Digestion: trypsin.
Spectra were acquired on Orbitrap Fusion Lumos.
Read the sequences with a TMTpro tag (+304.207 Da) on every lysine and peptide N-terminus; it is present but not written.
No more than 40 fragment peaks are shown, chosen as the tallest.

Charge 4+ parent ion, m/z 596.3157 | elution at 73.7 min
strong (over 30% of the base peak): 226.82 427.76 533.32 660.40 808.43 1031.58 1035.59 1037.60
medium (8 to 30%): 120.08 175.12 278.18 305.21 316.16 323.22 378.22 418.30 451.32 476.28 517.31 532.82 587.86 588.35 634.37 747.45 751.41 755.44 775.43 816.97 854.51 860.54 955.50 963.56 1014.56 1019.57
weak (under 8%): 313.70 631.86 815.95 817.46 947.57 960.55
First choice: IHAEVPLSEM[+15.9949]FGYATQLR (high)
Mods: oxidation on M10
Monoisotopic mass: 2381.2374 Da
Error: -1.6 ppm
Matched intensity: 34%
Precursor neutral mass: 2381.234 Da
Ions assigned: 120.08 -> imm. F | 175.12 -> y1+ | 278.18 -> b2++ | 305.21 -> cleaved tag | 313.70 -> b3++ | 378.22 -> b4++ | 418.30 -> b1+ | 427.76 -> b5++ | 476.28 -> b6++ | 517.31 -> y4+ | 532.82 -> b7++ | 588.35 -> y5+ | 631.86 -> b9-H2O++ | 751.41 -> y6+ | 755.44 -> b4+ | 808.43 -> y7+ | 854.51 -> b5+ | 955.50 -> y8+
Another precursor seems to contribute: LDTLLSAR/2 at m/z 596.86, with 533.32 -> b2+ | 634.37 -> b3+ | 660.40 -> y6+ | 747.45 -> b4+ | 775.43 -> y7+ | 860.54 -> b5+ | 947.57 -> b6+